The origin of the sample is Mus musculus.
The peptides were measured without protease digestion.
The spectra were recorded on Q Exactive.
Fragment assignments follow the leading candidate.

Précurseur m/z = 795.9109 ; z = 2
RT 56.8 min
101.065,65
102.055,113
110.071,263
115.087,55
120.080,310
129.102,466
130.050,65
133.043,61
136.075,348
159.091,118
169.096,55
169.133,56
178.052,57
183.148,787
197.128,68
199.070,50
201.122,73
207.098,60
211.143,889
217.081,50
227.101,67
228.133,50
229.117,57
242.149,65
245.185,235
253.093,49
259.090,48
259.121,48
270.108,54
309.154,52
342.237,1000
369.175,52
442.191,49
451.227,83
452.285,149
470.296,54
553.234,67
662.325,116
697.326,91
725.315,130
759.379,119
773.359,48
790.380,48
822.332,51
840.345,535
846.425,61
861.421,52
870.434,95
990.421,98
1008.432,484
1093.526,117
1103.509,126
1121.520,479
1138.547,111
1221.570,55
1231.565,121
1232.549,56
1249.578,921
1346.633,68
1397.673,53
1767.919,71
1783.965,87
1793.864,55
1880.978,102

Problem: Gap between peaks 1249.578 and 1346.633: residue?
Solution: A difference of 97.055 is observed; it matches proline (P), residue mass 97.053.

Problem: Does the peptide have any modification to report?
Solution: No modification to report.

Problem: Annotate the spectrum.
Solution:
245.19  y(2) +LL
342.24  y(3) +P
470.30  y(4) +Q
217.08  b(2) +DT
725.32  b(7)
840.35  b(8) +D
1008.43  b(10) +PA
1121.52  b(11) +L
1249.58  b(12) +Q
1346.63  b(13) +P
452.29  y(4)-18
199.07  b(2)-18
270.11  b(3)-18
442.19  b(5)-18
822.33  b(8)-18
990.42  b(10)-18
1103.51  b(11)-18
1231.57  b(12)-18
1232.55  b(12)-17
697.33  a(7)
1093.53  a(11)
169.10  internal-PA
183.15  internal-PL-28
211.14  internal-PL
242.15  internal-LQ
253.09  internal-HD
110.07  imm H

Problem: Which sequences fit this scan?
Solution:
* DTATAQHDPALQPLL (99%)

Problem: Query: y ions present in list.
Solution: y2, y3 and y4.

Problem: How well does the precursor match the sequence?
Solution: The expected m/z is 795.9097, making the error +1.5 ppm.

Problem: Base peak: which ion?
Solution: The peak at m/z 342.237 is assigned to y(3), which represents the last 3 residues (PLL), charge 1+.

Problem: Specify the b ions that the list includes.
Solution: b2, b7, b8, b10, b11, b12 and b13.